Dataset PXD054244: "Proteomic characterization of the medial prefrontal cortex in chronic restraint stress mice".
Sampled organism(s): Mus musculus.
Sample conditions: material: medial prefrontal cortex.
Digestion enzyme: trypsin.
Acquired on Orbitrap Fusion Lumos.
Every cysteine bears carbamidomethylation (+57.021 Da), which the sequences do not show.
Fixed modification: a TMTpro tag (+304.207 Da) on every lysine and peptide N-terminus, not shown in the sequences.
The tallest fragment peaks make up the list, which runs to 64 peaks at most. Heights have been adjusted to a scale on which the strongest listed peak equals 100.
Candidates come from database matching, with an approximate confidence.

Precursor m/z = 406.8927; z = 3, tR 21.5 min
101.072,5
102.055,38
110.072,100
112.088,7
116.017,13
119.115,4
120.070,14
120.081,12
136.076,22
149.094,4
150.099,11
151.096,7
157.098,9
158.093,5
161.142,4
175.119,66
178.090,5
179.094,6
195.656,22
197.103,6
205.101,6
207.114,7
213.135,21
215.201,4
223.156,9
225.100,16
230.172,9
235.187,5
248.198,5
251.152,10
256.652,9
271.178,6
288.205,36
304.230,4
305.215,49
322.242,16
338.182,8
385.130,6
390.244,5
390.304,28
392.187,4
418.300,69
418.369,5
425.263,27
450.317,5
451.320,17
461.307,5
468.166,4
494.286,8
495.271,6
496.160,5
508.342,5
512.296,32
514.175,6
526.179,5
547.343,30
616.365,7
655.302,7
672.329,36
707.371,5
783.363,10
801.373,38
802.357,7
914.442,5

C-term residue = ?
Arginine, symbol R.

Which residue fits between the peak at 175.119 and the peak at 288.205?
A residue mass of 113.084, that of leucine or isoleucine (L/I), matches the observed gap of 113.086.

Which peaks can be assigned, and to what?
- 102.055: immonium E
- 110.072: immonium H
- 112.088: immonium R-17
- 158.093: y1-17
- 175.119: y1
- 197.103: int. SH-28
- 213.135: y3^2+
- 223.156: int. HI-28
- 225.100: int. SH
- 251.152: int. HI
- 256.652: y4^2+
- 271.178: y2-17
- 288.205: y2
- 305.215: intact tag
- 338.182: int. SHI
- 385.130: int. CSH
- 390.304: a1
- 392.187: y6-18^2+
- 418.300: b1
- 425.263: y3
- 494.286: y4-18
- 495.271: y4-17
- 512.296: y4
- 514.175: int. ECSH
- 547.343: b2
- 655.302: y5-17
- 672.329: y5
- 707.371: b3
- 783.363: y6-18
- 801.373: y6

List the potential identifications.
* IECSHIR (confident, 99%)